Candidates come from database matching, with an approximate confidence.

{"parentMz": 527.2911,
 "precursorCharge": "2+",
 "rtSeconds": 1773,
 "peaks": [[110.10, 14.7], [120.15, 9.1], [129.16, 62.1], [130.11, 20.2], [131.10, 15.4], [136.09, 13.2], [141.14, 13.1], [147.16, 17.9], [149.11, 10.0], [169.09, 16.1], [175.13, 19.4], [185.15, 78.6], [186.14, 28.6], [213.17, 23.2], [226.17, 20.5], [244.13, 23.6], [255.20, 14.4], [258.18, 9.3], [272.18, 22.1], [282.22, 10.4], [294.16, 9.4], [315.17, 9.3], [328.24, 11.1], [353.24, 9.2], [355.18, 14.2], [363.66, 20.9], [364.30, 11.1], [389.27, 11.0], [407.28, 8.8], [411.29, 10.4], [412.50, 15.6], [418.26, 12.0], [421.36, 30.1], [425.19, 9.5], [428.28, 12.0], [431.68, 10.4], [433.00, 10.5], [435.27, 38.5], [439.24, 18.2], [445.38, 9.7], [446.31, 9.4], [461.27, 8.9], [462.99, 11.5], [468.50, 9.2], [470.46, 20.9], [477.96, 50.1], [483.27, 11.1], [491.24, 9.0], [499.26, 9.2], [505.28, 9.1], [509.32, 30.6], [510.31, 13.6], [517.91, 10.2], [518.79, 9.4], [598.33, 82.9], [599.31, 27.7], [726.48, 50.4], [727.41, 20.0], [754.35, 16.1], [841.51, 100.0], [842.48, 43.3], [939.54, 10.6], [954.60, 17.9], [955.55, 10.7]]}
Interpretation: VLDKYYPR, firm
Modifications: none
Theoretical neutral mass: 1052.5655 Da
Precursor mass error: +2.1 ppm
Bond coverage: 7 of 7
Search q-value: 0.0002
Organism: Trypanosoma brucei
Measured neutral mass: 1052.568 Da
Residues whose order the peaks leave open: none
Assignments:
136.09,immonium Y
175.13,y1
185.15,a2
213.17,b2
255.20,y2-NH3
272.18,y2
328.24,b3
418.26,y3-NH3
421.36,y6^2
435.27,y3
439.24,b4-NH3
477.96,y7^2
598.33,y4
599.31,y4+i
726.48,y5
727.41,y5+i
841.51,y6
842.48,y6+i
954.60,y7
955.55,y7+i

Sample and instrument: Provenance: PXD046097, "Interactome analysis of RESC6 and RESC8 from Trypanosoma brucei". In terms of species, the sample is from Trypanosoma brucei. The sample: strain: procyclic form 29-13; material: mitochondrial extract; extract: streptavidin pulldown of biotinylated proteins; genotype: RESC6-TurboID, RESC14 RNAi. Cleaved with trypsin. MS instrument: Orbitrap Fusion Lumos | fragmentation: HCD. Fragments were measured at unit resolution, so match them within 0.5 m/z.